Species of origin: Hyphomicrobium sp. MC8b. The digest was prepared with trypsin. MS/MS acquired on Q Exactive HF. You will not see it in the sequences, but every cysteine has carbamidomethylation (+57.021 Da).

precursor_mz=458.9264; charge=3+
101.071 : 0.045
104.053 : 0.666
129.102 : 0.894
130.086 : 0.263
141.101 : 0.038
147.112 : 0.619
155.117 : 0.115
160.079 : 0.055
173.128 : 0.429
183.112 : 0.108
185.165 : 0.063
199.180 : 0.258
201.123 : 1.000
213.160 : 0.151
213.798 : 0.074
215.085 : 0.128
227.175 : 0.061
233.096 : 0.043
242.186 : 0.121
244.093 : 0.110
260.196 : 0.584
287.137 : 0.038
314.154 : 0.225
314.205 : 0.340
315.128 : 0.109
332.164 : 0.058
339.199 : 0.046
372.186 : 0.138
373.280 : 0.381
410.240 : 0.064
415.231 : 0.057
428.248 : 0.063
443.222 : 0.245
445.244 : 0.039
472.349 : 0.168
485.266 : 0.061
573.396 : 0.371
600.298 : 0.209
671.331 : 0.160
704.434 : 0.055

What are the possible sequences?
DLKADGAMTVLLK (confidence 99%)

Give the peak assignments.
147.112 is y1+; 260.196 is y2+; 373.280 is y3+; 472.349 is y4+; 573.396 is y5+; 704.434 is y6+; 428.248 is b4+; 600.298 is b6+; 671.331 is b7+; 129.102 is y1-H2O+; 130.086 is y1-NH3+; 242.186 is y2-H2O+; 339.199 is b3-H2O+; 410.240 is b4-H2O+; 201.123 is a2+; 185.165 is int. VL-CO; 199.180 is int. LL-CO; 213.160 is int. VL; 215.085 is int. MT-H2O; 227.175 is int. LL; 233.096 is int. MT; 244.093 is int. ADG; 314.154 is int. MTV-H2O; 314.205 is int. TVL; 315.128 is int. ADGA; 332.164 is int. MTV; 372.186 is int. KADG; 445.244 is int. MTVL; 104.053 is Imm-M

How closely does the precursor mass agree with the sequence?
The error is -1.1 ppm, given a calculated m/z of 458.9269.